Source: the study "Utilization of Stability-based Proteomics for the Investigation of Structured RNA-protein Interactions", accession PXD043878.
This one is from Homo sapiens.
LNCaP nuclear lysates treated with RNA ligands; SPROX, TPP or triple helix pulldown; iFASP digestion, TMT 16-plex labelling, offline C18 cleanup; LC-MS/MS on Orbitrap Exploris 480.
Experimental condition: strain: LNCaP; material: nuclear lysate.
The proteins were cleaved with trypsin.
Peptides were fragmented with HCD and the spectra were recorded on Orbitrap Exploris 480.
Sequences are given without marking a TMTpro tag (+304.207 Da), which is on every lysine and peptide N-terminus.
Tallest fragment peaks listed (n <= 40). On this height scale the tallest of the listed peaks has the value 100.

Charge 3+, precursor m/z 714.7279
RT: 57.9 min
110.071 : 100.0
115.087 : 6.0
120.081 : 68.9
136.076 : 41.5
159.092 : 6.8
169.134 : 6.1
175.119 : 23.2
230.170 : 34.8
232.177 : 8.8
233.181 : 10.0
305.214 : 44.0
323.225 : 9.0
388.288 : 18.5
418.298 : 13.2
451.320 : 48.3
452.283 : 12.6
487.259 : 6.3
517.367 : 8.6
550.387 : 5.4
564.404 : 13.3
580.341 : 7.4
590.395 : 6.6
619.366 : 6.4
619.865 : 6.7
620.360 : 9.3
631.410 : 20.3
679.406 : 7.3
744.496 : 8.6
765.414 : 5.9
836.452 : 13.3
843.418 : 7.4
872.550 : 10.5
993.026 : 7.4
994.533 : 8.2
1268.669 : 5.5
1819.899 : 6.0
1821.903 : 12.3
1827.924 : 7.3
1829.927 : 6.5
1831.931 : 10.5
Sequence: FFDEESYSLLRK (90%)
Modifications: only the fixed ones
Calculated mass: 2141.1654 Da
Share of listed intensity explained: 35%
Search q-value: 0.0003
Source protein: Translocon-associated protein subunit delta (SSR4, P51571)
Residues: 106-117
Species: Homo sapiens
Observed mass: 2141.162 Da
Residues whose order the peaks leave open: F2-E4, E5-R11
Peak assignments: {"imm F": 120.08, "y1": 451.32, "tag ion": 305.21, "imm Y": 136.08, "b1": 452.28, "b4": 843.42, "y2-NH3": 590.40}